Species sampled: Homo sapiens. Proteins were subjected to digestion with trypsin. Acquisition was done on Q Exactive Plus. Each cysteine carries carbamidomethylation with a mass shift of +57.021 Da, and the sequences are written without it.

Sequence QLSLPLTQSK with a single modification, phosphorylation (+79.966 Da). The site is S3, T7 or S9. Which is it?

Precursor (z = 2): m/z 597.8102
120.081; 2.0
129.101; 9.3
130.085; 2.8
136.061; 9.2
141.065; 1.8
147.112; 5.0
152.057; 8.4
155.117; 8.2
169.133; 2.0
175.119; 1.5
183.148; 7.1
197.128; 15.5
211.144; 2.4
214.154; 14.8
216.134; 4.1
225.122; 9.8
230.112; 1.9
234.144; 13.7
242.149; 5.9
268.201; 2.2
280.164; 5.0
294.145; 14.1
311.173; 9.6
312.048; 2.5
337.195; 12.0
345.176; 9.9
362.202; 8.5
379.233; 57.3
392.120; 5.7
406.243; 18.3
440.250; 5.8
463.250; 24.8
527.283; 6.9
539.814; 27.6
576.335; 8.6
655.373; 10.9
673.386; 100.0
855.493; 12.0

It is S3, and not T7, that fits y6^2+ at 337.195, y4 at 463.250 and y6 at 673.386. What is seen for y2 at 234.144, y4 at 463.250 and y6 at 673.386 fits S3 and does not fit S9. The modification is placed on S3, which gives QLS[+79.9663]LPLTQSK.

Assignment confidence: firm
Peak identities: 129.101 y1-H2O; 130.085 y1-NH3; 147.112 y1; 183.148 internal LP-CO; 211.144 internal LP; 214.154 a2; 216.134 y2-H2O; 225.122 b2-NH3; 230.112 internal TQ; 234.144 y2; 242.149 b2; 311.173 b3-H3PO4; 337.195 y6^2+; 345.176 y3-NH3; 362.202 y3; 392.120 b3-NH3; 440.250 internal PLTQ; 463.250 y4; 527.283 internal PLTQS; 576.335 y5; 655.373 y6-H2O; 673.386 y6; 855.493 y8-H3PO4